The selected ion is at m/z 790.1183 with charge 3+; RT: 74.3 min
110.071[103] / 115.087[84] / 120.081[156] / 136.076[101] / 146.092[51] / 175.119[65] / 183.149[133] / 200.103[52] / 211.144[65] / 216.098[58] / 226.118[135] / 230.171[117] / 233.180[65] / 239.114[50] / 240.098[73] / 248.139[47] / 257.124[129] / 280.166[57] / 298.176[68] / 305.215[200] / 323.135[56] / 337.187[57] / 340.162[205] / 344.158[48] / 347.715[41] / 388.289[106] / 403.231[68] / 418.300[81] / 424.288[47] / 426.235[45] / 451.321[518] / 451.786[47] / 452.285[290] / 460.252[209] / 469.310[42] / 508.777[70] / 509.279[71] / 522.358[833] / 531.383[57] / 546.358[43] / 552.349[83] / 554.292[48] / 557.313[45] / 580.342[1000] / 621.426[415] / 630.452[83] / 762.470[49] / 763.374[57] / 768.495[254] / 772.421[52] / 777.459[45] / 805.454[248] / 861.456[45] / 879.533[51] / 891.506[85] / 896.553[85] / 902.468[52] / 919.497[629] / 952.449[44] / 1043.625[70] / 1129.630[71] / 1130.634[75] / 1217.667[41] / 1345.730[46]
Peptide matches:
1) (tmtpro)-FQPQNPLSGAQQFVAK(tmtpro) [0.99]
Modified residues: a TMTpro tag on the N-terminus and a TMTpro tag on K16
Molecular formula: C96[13C]14H172N24[15N]4O29
Monoisotopic mass: 2367.3196 Da
Precursor error: +5.7 ppm
Matched intensity: 73%
Cleavages seen: 10 of 15
Organism: Homo sapiens
Interpreted peaks: 451.321 is y1 | 522.358 is y2 | 621.426 is y3 | 768.495 is y4 | 896.553 is y5 | 452.285 is b1 | 580.342 is b2 | 805.454 is b4 | 919.497 is b5 | 1129.630 is b7 | 879.533 is y5-NH3 | 902.468 is b5-NH3 | 424.288 is a1 | 552.349 is a2 | 777.459 is a4 | 891.506 is a5 | 183.149 is internal-PL-CO | 200.103 is internal-AQ | 211.144 is internal-PL | 216.098 is internal-SGA | 226.118 is internal-QP | 257.124 is internal-QQ | 280.166 is internal-PLS-H2O | 298.176 is internal-PLS | 340.162 is internal-PQN | 344.158 is internal-SGAQ | 426.235 is internal-PLSGA | 554.292 is internal-PLSGAQ | 120.081 is imm F | 305.215 is cleaved tag | 1130.634 is b7 iso1

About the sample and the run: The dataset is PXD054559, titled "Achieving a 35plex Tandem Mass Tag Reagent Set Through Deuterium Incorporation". Organism: Homo sapiens. Recorded for this sample: material: cells. For digestion, trypsin was used. Precursors were fragmented using HCD.